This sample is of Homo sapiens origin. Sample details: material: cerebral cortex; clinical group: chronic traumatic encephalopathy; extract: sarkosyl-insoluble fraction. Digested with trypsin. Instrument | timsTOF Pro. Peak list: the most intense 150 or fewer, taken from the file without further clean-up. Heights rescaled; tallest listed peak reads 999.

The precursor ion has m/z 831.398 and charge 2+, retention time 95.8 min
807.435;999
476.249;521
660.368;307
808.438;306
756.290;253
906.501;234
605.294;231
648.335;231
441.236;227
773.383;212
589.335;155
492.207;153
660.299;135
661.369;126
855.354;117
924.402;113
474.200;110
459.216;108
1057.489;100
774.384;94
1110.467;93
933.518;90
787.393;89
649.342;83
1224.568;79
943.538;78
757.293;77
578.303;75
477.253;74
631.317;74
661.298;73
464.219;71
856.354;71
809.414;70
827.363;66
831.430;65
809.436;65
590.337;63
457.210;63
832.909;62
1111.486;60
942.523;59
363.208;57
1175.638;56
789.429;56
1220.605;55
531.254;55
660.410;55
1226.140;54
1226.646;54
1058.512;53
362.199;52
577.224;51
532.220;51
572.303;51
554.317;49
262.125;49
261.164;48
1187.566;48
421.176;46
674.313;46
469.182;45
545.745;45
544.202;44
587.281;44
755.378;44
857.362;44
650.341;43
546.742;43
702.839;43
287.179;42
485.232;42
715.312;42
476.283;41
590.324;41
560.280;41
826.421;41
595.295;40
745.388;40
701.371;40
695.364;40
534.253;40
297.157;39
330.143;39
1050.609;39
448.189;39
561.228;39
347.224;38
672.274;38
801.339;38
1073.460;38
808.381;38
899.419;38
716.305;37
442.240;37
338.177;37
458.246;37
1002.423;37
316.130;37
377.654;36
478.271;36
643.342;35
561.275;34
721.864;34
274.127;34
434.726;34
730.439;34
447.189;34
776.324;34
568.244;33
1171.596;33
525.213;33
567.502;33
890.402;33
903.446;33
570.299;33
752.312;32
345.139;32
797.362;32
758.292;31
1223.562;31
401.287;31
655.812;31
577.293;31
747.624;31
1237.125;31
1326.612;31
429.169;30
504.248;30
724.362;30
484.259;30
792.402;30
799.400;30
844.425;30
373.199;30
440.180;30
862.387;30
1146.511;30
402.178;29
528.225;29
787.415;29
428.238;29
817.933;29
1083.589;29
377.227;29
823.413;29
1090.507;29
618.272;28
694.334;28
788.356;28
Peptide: TGEGFLC(triox)VFAINNTK, probability 90%
Monoisotopic mass: 1660.7767 Da | Explained intensity: 44% | Cleavages seen: 9 of 14 | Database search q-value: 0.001 | Residues the ladder does not order: T1-G4, N13-K15
What each peak is: [(330.14, "int. NNT"), (345.14, "b4"), (362.20, "y3"), (459.22, "y4-NH3"), (474.20, "b5-H2O"), (476.25, "y4"), (477.25, "y4 M+1"), (492.21, "b5"), (572.30, "y5-NH3"), (587.28, "b6-H2O"), (589.34, "y5"), (590.34, "y5 M+1"), (605.29, "b6"), (643.34, "y6-NH3"), (660.37, "y6"), (661.37, "y6 M+1"), (756.29, "b7"), (757.29, "b7 M+1"), (758.29, "b7 M+2"), (789.43, "y7-H2O"), (807.44, "y7"), (808.44, "y7 M+1"), (809.44, "y7 M+2"), (827.36, "a8"), (855.35, "b8"), (856.35, "b8 M+1"), (857.36, "b8 M+2"), (906.50, "y8"), (1002.42, "b9"), (1057.49, "y9"), (1073.46, "b10")]